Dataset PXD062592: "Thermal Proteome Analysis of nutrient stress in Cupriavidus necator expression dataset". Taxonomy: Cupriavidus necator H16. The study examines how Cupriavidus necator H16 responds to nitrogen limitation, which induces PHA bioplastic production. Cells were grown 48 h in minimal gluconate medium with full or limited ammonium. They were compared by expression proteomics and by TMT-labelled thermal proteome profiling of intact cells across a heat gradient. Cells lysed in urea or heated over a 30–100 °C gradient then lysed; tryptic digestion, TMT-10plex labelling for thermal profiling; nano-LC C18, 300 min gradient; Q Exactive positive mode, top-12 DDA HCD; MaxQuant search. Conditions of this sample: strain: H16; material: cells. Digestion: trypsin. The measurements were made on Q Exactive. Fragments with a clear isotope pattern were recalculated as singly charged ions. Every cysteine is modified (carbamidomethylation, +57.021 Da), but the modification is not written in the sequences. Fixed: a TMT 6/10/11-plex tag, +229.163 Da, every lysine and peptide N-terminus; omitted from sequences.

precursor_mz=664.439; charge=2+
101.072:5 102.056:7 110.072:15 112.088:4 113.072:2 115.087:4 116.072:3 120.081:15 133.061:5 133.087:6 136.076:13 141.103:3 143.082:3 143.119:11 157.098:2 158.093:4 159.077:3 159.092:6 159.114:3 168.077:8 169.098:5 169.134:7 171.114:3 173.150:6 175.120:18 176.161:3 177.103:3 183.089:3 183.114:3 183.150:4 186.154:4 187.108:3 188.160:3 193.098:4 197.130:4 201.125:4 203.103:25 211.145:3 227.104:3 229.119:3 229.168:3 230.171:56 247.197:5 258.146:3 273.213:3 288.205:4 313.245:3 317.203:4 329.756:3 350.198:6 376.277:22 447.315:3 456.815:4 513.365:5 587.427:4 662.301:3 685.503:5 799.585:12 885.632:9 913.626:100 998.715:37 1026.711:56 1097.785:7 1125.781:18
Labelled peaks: 203.103 (y2+), 230.171 (cleaved tag), 587.427 (b1+), 799.585 (b3+), 885.632 (a4+), 913.626 (b4+), 998.715 (a5+), 1026.711 (b5+), 1097.785 (a6+), 1125.781 (b6+)
Possible identities:
  KVLNIVPS [0.85]
Modified residues: only the fixed ones
Molecular formula: C56[13C]8H112N12[15N]2O15
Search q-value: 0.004
From protein: Thiol peroxidase (tpx, Q0K6X1)